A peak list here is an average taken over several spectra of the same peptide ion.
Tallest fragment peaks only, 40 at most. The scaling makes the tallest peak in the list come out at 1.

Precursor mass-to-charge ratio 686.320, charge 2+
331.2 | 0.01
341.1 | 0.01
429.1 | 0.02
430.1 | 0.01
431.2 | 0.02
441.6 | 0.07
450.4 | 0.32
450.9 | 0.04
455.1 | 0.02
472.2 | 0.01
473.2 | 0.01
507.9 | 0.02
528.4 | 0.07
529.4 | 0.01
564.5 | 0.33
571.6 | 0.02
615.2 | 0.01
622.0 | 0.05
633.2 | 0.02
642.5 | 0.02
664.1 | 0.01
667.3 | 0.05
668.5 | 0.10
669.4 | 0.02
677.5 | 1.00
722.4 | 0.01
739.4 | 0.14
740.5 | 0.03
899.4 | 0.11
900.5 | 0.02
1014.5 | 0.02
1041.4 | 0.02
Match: EDLDC[Carbamidomethyl]PNPQKR - 99%
Modifications: carbamidomethylation on C5
Chemical formula: C55H90N18O21S
Protein: Collagen alpha-1(I) chain (Col1a1, P02454)
Species: Rattus norvegicus
Fragment matches: y3 (431.2), y7++ (450.4), b4-H2O (455.1), b4 (473.2), y8++ (507.9), y4 (528.4), y4 isotope (529.4), y9++ (564.5), b5-H2O (615.2), y10++ (622.0), b5 (633.2), parent-H2O++ (677.5), y6 (739.4), y6 isotope (740.5), y7 (899.4), y7 isotope (900.5)

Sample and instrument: Material from Rattus norvegicus was analysed. For these spectra the fragmentation method was CID. Fragment tolerance: 0.5 m/z.